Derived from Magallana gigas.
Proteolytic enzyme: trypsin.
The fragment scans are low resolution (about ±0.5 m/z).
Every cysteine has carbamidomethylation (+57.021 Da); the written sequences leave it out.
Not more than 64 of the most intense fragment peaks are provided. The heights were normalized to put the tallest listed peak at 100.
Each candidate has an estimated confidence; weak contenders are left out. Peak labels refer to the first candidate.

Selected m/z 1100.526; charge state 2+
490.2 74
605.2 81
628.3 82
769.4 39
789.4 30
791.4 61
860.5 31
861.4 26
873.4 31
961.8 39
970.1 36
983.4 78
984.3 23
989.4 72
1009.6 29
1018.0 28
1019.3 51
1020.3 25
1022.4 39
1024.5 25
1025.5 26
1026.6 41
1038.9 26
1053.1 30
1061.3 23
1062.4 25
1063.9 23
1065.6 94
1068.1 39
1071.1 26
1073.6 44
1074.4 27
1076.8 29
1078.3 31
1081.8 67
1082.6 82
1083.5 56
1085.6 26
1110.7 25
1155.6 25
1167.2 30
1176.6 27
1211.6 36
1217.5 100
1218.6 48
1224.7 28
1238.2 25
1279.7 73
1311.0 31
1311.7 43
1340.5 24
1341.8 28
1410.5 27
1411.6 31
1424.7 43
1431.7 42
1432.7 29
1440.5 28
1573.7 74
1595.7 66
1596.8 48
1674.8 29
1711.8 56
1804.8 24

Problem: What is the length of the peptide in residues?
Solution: The peptide is 19 residues long.

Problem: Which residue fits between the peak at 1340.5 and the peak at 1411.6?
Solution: Here the gap is 71.1, a match for alanine (A) with its residue mass of 71.0.

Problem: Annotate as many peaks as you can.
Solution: 769.4 is y(6); 983.4 is y(8); 1211.6 is y(10); 1340.5 is y(11); 1411.6 is y(12); 1595.7 is y(14); 1022.4 is y(18)^2; 490.2 is b(4); 605.2 is b(5); 789.4 is b(7); 860.5 is b(8); 989.4 is b(9); 1217.5 is b(11); 1431.7 is b(13); 1674.8 is b(15); 984.3 is y(8) 13C; 1218.6 is b(11) 13C; 1432.7 is b(13) 13C; 1596.8 is y(14) 13C

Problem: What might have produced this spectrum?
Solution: RAFDDAIAELDTLNEESYK 99%

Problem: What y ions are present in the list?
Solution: y6, y8, y10, y11, y12, y14 and y18.

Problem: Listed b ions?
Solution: b4, b5, b7, b8, b9, b11, b13 and b15.